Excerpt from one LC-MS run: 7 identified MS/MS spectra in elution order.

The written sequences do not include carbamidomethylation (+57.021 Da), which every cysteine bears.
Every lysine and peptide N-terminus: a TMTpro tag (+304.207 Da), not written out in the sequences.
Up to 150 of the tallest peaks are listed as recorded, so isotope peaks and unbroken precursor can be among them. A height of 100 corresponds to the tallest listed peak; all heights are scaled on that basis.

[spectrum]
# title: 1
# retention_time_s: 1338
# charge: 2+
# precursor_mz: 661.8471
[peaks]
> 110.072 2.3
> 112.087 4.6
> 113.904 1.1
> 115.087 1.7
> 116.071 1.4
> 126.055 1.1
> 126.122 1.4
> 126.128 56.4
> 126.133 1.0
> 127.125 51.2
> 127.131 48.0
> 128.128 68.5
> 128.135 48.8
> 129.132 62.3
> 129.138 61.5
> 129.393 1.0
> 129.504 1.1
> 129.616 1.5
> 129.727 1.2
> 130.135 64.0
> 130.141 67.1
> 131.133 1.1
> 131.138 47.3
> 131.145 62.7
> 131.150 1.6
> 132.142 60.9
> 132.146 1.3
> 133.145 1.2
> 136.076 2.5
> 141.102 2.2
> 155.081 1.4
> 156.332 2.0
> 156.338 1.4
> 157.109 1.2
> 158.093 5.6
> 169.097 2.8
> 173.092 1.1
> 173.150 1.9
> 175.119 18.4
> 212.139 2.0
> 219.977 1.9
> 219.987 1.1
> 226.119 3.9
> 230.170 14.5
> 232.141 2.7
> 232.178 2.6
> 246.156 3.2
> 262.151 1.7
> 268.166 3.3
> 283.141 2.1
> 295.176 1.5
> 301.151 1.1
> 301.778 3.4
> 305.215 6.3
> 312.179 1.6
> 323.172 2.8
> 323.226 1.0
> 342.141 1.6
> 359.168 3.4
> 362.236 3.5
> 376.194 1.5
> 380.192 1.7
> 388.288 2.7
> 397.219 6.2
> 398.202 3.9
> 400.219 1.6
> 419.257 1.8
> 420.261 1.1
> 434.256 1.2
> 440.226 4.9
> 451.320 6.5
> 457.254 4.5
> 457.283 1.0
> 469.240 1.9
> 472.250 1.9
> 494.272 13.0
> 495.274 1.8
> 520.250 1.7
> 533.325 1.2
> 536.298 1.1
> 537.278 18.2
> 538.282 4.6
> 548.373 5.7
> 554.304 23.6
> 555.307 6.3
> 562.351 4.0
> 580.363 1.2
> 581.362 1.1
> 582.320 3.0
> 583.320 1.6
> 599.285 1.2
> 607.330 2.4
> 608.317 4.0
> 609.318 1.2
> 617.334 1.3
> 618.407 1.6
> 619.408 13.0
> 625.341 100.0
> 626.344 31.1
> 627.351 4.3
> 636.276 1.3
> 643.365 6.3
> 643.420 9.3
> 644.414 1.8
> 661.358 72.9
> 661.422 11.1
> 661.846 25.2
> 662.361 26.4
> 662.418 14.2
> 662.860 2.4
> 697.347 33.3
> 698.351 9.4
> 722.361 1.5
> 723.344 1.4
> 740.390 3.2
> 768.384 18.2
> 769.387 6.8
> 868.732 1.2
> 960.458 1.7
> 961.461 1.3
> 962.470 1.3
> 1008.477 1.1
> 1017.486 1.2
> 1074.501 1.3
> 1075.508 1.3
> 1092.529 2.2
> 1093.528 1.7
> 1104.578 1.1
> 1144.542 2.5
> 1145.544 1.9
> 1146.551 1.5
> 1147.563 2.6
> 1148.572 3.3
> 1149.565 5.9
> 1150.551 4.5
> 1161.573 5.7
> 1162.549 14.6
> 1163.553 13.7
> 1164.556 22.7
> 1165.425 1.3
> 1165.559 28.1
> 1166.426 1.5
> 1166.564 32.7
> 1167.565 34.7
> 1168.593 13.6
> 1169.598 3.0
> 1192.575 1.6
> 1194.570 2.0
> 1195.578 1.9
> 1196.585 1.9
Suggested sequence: GGYDAPPQGR via the M+1 peak - 99%
PTMs: only the fixed ones
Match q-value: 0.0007
Annotated peaks:
112.087  imm(R-NH3)
126.122  reporter ion
126.128  reporter ion
126.133  reporter ion
127.125  reporter ion
127.131  reporter ion
128.128  reporter ion
128.135  reporter ion
129.132  reporter ion
129.138  reporter ion
130.135  reporter ion
130.141  reporter ion
131.133  reporter ion
131.138  reporter ion
131.145  reporter ion
131.150  reporter ion
132.142  reporter ion
132.146  reporter ion
133.145  reporter ion
136.076  imm(Y)
141.102  AP-CO internal
157.109  y1-H2O
158.093  y1-NH3
169.097  AP internal
175.119  y1
226.119  PQ internal
232.141  y2
283.141  PQG internal
305.215  cleaved tag
323.172  PPQ internal
362.236  b1
380.192  PPQG internal
419.257  b2
420.261  b2 isotope
440.226  y4-NH3
457.254  y4
537.278  y5-NH3
538.282  y5-NH3 isotope
554.304  y5
555.307  y5 isotope
582.320  b3
583.320  b3 isotope
608.317  y6-NH3
609.318  y6-NH3 isotope
625.341  y6
626.344  y6 isotope
627.351  y6 2nd isotope
697.347  b4
698.351  b4 isotope
722.361  y7-H2O
723.344  y7-NH3
740.390  a5
768.384  b5
769.387  b5 isotope
960.458  y9
961.461  y9 isotope
962.470  y9 2nd isotope
1147.563  b9
1148.572  b9 isotope

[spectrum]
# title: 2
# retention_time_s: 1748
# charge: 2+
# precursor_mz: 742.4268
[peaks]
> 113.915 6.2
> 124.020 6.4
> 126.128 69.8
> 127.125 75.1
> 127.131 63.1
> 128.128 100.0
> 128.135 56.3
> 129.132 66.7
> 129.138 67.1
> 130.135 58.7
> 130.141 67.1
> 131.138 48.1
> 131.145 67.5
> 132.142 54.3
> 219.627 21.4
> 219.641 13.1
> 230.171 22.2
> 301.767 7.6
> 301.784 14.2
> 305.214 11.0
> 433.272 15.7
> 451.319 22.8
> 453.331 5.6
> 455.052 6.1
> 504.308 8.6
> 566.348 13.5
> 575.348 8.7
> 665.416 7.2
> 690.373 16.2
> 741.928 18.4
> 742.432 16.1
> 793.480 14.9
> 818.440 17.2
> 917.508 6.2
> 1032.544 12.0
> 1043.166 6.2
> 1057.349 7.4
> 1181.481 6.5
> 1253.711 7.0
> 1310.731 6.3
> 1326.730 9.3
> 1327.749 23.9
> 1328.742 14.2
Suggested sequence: QAADQVDK via the M+1 peak - 99%
PTMs: only the fixed ones
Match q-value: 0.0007
Annotated peaks:
126.128  reporter ion
127.125  reporter ion
127.131  reporter ion
128.128  reporter ion
128.135  reporter ion
129.132  reporter ion
129.138  reporter ion
130.135  reporter ion
130.141  reporter ion
131.138  reporter ion
131.145  reporter ion
132.142  reporter ion
305.214  cleaved tag
433.272  b1
451.319  y1
504.308  b2
566.348  y2
575.348  b3
665.416  y3
690.373  b4
741.928  parent++
742.432  parent++ isotope
793.480  y4
818.440  b5
917.508  b6
1032.544  b7

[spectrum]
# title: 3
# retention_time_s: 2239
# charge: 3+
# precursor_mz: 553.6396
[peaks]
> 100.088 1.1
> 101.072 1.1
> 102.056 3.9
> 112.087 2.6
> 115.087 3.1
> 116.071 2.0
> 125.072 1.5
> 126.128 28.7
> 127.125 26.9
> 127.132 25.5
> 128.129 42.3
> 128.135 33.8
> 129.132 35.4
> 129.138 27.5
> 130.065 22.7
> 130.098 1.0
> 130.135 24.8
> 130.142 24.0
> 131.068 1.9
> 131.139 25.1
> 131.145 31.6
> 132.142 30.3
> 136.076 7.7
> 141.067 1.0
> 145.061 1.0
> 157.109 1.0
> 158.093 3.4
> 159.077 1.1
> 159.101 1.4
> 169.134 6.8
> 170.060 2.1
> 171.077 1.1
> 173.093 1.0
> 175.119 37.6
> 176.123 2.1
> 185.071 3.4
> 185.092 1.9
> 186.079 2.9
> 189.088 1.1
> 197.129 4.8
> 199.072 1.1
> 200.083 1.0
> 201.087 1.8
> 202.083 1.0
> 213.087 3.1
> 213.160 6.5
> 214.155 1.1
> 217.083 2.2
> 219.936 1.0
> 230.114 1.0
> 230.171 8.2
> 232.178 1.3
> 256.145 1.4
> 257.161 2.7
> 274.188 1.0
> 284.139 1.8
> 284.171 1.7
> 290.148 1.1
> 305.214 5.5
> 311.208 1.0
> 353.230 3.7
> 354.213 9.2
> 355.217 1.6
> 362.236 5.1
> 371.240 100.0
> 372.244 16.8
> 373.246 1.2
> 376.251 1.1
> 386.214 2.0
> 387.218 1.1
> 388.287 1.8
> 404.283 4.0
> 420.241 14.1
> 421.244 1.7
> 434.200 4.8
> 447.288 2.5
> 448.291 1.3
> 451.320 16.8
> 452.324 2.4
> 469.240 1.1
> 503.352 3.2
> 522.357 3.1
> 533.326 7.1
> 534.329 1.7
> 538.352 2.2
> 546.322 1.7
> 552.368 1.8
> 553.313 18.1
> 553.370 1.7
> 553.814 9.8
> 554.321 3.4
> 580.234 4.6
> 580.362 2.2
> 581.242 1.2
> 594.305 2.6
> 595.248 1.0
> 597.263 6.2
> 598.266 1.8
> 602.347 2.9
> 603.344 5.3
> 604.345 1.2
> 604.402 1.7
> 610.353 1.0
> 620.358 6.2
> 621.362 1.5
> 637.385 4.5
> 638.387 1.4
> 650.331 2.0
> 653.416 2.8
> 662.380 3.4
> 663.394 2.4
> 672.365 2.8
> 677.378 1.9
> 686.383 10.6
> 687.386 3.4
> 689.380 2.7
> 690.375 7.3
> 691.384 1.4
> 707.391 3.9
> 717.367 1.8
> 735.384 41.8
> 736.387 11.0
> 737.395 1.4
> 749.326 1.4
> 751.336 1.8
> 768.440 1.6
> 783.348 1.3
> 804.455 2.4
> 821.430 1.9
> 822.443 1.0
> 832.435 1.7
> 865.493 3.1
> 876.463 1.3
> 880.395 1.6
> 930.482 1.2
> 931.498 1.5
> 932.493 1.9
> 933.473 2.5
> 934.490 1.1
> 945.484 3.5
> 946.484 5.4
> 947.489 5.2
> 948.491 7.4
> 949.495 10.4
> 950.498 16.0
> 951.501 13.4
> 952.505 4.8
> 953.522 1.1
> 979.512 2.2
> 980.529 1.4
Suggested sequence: DLSSNAEDAK via the M+1 peak - 90%
PTMs: only the fixed ones
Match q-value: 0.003
Annotated peaks:
102.056  imm(E)
126.128  reporter ion
127.125  reporter ion
127.132  reporter ion
128.129  reporter ion
128.135  reporter ion
129.132  reporter ion
129.138  reporter ion
130.135  reporter ion
130.142  reporter ion
131.139  reporter ion
131.145  reporter ion
132.142  reporter ion
305.214  cleaved tag
420.241  b1
421.244  b1 isotope
451.320  y1
452.324  y1 isotope
522.357  y2
533.326  b2
534.329  b2 isotope
602.347  b3-H2O
620.358  b3
621.362  b3 isotope
637.385  y3
638.387  y3 isotope
689.380  b4-H2O
707.391  b4
821.430  b5

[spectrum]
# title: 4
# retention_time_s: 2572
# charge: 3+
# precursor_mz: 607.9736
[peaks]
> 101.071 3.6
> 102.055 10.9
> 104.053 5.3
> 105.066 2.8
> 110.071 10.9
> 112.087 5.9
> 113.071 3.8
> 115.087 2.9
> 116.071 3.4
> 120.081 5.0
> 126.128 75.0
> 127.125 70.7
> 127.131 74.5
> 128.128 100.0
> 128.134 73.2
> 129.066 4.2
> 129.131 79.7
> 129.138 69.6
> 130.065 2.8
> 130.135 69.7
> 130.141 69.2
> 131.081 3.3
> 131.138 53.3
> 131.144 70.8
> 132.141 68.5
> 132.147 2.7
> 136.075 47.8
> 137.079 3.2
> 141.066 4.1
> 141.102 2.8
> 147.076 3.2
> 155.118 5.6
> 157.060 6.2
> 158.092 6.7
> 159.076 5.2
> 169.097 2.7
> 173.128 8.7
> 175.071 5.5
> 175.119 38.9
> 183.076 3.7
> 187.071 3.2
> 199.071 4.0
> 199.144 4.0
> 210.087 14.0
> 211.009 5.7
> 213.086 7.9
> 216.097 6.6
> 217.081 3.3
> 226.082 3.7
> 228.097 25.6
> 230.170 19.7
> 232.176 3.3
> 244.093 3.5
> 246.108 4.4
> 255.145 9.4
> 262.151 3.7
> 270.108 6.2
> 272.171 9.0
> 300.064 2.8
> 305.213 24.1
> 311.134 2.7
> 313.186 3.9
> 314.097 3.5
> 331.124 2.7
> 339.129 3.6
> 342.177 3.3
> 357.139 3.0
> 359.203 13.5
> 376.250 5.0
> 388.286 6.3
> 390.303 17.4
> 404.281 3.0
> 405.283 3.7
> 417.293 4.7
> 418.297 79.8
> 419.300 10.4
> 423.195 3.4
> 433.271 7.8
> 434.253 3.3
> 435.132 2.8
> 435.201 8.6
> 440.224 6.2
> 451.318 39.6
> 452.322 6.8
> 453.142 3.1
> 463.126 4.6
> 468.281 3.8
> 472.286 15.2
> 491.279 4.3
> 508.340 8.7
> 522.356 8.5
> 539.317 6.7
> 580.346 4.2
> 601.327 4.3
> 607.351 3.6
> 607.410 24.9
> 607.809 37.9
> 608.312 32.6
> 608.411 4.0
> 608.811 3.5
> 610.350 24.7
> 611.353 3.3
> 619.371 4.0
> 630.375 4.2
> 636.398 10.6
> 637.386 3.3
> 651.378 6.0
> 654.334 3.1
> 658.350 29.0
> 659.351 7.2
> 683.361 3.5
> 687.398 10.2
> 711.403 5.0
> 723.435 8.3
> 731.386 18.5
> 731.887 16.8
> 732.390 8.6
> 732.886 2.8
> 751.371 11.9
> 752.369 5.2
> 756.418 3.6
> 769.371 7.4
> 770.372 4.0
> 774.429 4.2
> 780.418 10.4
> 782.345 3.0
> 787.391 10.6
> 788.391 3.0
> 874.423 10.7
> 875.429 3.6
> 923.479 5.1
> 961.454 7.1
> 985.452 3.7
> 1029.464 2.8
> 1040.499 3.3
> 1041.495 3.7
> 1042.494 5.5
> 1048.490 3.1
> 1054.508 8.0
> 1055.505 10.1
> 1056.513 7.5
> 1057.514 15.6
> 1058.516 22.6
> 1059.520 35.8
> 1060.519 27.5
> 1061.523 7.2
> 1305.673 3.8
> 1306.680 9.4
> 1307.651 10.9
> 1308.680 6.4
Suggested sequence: IPN[+0.9840]GSSSSEGEISPR - 95%
PTMs: deamidation on N3
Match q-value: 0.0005
Annotated peaks:
102.055  imm(E)
112.087  imm(R-NH3)
126.128  reporter ion
127.125  reporter ion
127.131  reporter ion
128.128  reporter ion
128.134  reporter ion
129.131  reporter ion
129.138  reporter ion
130.135  reporter ion
130.141  reporter ion
131.138  reporter ion
131.144  reporter ion
132.141  reporter ion
132.147  reporter ion
158.092  y1-NH3
175.119  y1
255.145  y2-NH3
270.108  PN[+0.9840]G internal
272.171  y2
305.213  cleaved tag
342.177  y3-NH3
357.139  PN[+0.9840]GS internal
359.203  y3
390.303  a1
418.297  b1
419.300  b1 isotope
472.286  y4
601.327  y5
630.375  b3
658.350  y6
659.351  y6 isotope
687.398  b4
756.418  b5-H2O
774.429  b5
787.391  y7
788.391  y7 isotope
874.423  y8
875.429  y8 isotope
961.454  y9
1048.490  y10

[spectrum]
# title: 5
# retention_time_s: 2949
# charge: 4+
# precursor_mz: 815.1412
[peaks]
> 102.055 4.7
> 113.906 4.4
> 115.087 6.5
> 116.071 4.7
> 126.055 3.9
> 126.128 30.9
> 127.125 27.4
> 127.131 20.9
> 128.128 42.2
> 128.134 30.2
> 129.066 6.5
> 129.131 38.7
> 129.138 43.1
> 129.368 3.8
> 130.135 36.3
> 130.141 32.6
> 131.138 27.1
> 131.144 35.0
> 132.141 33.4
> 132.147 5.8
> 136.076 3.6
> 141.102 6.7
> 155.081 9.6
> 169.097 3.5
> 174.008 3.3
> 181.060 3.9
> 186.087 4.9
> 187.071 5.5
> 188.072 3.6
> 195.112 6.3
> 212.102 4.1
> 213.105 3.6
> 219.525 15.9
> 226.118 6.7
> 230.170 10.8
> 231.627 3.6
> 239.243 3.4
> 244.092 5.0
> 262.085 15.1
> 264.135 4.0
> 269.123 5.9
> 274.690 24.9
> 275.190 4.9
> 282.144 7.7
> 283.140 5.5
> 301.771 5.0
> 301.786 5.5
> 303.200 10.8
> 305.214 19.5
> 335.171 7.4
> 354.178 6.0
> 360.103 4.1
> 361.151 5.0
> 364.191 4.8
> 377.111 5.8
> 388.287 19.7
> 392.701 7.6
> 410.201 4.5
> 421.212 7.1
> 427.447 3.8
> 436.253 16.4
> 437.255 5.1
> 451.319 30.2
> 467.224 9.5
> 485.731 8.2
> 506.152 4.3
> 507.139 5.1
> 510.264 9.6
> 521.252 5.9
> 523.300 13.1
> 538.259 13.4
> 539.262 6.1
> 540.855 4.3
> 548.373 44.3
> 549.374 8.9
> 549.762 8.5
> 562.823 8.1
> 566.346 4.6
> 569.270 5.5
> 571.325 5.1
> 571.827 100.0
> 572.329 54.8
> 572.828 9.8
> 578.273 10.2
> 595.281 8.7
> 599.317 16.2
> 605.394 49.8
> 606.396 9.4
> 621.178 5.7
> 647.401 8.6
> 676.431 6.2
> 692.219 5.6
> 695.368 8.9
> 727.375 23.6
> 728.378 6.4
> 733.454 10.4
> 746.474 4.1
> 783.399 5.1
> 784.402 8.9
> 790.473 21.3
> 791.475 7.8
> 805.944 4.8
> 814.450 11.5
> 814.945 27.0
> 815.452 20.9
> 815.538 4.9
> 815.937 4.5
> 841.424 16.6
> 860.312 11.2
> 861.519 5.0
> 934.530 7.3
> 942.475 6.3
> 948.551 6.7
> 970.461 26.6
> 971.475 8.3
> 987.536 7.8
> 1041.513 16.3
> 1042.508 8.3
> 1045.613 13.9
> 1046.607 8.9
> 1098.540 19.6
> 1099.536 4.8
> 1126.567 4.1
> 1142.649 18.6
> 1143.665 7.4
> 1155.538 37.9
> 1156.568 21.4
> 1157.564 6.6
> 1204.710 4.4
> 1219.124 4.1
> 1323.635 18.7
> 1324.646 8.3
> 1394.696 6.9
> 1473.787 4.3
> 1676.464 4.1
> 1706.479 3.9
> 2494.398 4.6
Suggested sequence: MYQGGEAGGPAAGGM[+15.9949]DEDVPPSAGGAGPK via the M+2 peak - 99%
PTMs: oxidation on M15
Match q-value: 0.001
Annotated peaks:
102.055  imm(E)
126.128  reporter ion
127.125  reporter ion
127.131  reporter ion
128.128  reporter ion
128.134  reporter ion
129.066  AG internal
129.131  reporter ion
129.138  reporter ion
130.135  reporter ion
130.141  reporter ion
131.138  reporter ion
131.144  reporter ion
132.141  reporter ion
132.147  reporter ion
136.076  imm(Y)
141.102  PA-CO internal
155.081  GP internal
169.097  PA internal
186.087  QG internal
187.071  GE internal
195.112  PP internal
212.102  GGP internal
226.118  GPA internal
244.092  GGE internal
262.085  GGM[+15.9949] internal
264.135  PPS-H2O internal
274.690  y2++
275.190  y2++ isotope
282.144  PPS internal
283.140  AGGP internal
303.200  y3++
305.214  cleaved tag
354.178  PAAGG internal
360.103  DED internal
377.111  GGM[+15.9949]D internal
410.201  PPSAG internal
436.253  b1
437.255  b1 isotope
451.319  y1
467.224  PPSAGG internal
507.139  M[+15.9949]DED internal
523.300  y9++
548.373  y2
549.374  y2 isotope
562.823  y10-H2O++
571.325  a2
571.827  y10++
572.329  y10++ isotope
572.828  y10++ 2nd isotope
599.317  b2
605.394  y3
606.396  y3 isotope
676.431  y4
727.375  b3
728.378  b3 isotope
733.454  y5
784.402  b4
790.473  y6
791.475  y6 isotope
841.424  b5
861.519  y7
948.551  y8
970.461  b6
1041.513  b7
1042.508  b7 isotope
1045.613  y9
1046.607  y9 isotope
1142.649  y10
1155.538  b9
1323.635  b11
1324.646  b11 isotope

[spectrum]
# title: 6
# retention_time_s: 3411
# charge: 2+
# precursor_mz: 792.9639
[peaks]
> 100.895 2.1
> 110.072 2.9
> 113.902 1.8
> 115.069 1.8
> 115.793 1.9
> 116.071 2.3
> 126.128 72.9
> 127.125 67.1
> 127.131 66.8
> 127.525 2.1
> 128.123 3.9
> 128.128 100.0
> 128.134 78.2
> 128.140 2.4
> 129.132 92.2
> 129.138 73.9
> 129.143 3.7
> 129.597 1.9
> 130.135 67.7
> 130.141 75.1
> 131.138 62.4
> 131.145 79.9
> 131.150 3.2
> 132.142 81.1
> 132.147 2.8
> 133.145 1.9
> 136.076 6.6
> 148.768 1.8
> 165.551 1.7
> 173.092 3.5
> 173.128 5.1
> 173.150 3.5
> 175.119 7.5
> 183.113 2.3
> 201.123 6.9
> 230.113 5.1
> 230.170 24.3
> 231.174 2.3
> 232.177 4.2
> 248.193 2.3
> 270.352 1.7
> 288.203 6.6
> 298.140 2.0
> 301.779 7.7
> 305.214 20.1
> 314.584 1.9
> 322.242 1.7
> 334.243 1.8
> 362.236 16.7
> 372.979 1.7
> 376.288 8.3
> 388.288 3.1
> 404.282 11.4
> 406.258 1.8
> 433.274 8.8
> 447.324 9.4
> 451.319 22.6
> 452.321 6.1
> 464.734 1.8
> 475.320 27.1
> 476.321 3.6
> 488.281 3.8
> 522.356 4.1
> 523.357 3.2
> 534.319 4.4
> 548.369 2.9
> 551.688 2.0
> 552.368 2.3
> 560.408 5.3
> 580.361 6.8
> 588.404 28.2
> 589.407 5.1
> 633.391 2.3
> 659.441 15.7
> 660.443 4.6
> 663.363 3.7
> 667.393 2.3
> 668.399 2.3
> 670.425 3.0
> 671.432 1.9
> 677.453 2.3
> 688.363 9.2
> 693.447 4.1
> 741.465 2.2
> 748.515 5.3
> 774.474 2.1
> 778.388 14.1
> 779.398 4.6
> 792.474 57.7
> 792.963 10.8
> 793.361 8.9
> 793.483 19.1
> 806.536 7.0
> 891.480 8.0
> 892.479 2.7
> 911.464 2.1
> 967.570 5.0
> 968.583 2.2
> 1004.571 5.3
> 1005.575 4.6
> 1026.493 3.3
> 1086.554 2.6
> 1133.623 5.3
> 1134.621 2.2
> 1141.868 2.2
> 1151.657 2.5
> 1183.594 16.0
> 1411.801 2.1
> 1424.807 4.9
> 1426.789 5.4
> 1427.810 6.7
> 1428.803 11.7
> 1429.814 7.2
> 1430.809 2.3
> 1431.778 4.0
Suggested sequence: QTEDLLEK via the M+1 peak - 99%
PTMs: only the fixed ones
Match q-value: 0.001
Annotated peaks:
126.128  reporter ion
127.125  reporter ion
127.131  reporter ion
128.123  reporter ion
128.128  reporter ion
128.134  reporter ion
128.140  reporter ion
129.132  reporter ion
129.138  reporter ion
129.143  reporter ion
130.135  reporter ion
130.141  reporter ion
131.138  reporter ion
131.145  reporter ion
131.150  reporter ion
132.142  reporter ion
132.147  reporter ion
133.145  reporter ion
305.214  cleaved tag
433.274  b1
451.319  y1
452.321  y1 isotope
534.319  b2
580.361  y2
663.363  b3
693.447  y3
778.388  b4
779.398  b4 isotope
806.536  y4
891.480  b5
892.479  b5 isotope
1004.571  b6
1005.575  b6 isotope
1133.623  b7
1134.621  b7 isotope
1151.657  y7

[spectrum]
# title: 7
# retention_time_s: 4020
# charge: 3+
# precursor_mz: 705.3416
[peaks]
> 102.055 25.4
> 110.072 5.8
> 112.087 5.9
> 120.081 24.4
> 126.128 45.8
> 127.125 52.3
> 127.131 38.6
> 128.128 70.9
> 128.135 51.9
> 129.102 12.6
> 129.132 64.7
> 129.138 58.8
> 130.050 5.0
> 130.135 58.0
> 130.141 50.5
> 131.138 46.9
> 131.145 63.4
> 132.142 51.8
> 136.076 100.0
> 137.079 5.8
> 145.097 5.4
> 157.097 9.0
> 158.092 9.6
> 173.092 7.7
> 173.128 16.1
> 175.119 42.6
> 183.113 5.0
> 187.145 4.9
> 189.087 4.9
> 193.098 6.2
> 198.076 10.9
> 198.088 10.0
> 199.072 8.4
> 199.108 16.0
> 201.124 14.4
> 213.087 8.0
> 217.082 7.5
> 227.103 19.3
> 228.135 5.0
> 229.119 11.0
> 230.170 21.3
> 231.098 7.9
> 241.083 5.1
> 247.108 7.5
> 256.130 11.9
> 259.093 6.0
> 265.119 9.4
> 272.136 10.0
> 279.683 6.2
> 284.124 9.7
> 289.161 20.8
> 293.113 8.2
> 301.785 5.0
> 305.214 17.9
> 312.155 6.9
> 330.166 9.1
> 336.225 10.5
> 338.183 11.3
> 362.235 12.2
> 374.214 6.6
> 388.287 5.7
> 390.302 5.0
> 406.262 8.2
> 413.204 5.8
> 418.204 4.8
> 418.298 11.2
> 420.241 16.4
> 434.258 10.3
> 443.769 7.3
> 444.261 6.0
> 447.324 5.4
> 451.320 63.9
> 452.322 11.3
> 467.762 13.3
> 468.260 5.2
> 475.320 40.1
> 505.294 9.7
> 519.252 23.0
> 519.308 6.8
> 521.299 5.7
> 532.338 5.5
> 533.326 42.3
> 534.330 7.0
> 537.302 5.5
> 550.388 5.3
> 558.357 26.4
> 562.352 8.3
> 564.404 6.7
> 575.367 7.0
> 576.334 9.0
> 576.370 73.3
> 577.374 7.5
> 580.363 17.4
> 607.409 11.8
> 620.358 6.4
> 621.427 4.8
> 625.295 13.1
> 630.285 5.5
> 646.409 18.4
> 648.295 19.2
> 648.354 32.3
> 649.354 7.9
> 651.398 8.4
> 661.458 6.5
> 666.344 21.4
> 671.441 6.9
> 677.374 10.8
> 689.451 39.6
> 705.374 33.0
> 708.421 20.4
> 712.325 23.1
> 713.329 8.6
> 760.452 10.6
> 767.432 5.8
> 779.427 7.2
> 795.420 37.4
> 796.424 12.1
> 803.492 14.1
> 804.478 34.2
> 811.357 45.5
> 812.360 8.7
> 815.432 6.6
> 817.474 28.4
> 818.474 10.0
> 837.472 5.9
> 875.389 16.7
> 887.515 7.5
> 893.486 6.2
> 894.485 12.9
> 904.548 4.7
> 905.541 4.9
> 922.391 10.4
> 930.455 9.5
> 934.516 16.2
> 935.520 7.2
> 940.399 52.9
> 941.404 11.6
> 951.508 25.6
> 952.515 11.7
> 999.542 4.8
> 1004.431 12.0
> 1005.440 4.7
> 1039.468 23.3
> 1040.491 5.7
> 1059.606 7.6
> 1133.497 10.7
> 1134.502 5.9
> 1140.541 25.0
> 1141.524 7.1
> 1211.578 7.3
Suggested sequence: IDINGYEEYSGTEYR via the M+1 peak - 99%
PTMs: only the fixed ones
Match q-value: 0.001
Annotated peaks:
102.055  imm(E)
112.087  imm(R-NH3)
126.128  reporter ion
127.125  reporter ion
127.131  reporter ion
128.128  reporter ion
128.135  reporter ion
129.132  reporter ion
129.138  reporter ion
130.135  reporter ion
130.141  reporter ion
131.138  reporter ion
131.145  reporter ion
132.142  reporter ion
136.076  imm(Y)
137.079  imm(Y) isotope
158.092  y1-NH3
175.119  y1
305.214  cleaved tag
338.183  y2
390.302  a1
418.298  b1
533.326  b2
534.330  b2 isotope
625.295  y5
646.409  b3
712.325  y6
713.329  y6 isotope
760.452  b4
817.474  b5
818.474  b5 isotope
875.389  y7
1004.431  y8
1005.440  y8 isotope

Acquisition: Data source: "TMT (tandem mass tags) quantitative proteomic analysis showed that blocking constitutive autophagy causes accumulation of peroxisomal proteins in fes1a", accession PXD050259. Species of origin: Arabidopsis thaliana. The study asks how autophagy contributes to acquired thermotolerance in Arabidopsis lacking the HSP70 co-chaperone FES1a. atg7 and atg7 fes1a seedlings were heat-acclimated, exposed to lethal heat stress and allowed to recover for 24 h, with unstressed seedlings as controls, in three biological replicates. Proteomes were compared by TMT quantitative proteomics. Conditions of this sample: material: seedlings; medium: MS solid medium. Protein cleavage by trypsin. These are HCD spectra acquired on Q Exactive HF.